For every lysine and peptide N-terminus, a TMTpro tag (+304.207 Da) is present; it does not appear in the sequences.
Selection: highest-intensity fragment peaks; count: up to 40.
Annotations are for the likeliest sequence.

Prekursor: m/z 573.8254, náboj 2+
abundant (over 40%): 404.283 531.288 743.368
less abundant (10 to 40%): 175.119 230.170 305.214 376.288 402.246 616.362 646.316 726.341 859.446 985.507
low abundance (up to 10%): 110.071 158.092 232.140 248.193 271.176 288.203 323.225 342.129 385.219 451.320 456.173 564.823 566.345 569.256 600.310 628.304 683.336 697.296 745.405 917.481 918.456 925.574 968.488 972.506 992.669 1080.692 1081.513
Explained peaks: 175.119 is y1 +R; 288.203 is y2 +I; 402.246 is y3 +N; 531.288 is y4 +E; 646.316 is y5 +N[+0.9840]; 743.368 is y6 +P; 404.283 is b1 +V; 616.362 is b3 +PN[+0.9840]; 745.405 is b4 +E; 859.446 is b5 +N; 158.092 is y1-17; 271.176 is y2-17; 385.219 is y3-17; 628.304 is y5-18; 726.341 is y6-17; 376.288 is a1; 564.823 is p-18^2+; 342.129 is int PN[+0.9840]E; 456.173 is int PN[+0.9840]EN; 569.256 is int PN[+0.9840]ENI; 305.214 is cleaved tag
Possible identities:
1) VPN[+0.9840]ENIR [99%]
Molecular formula: C43[13C]7H84N12[15N]2O16
Calculated monoisotopic mass: 1145.6365 Da
Precursor error: -0.2 ppm
Explained intensity: 77%
Cleavages seen: 6 of 6
Protein match: Histone-lysine N-methyltransferase Smyd1 (Smyd1, P97443)
Taxon: Mus musculus
Observed mass: 1145.636 Da
Order not fixed by the main ion series: none

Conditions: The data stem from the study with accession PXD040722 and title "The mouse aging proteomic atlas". Sampled organism(s): Mus musculus. Enzyme: trypsin. Which instrument? Orbitrap Fusion Lumos.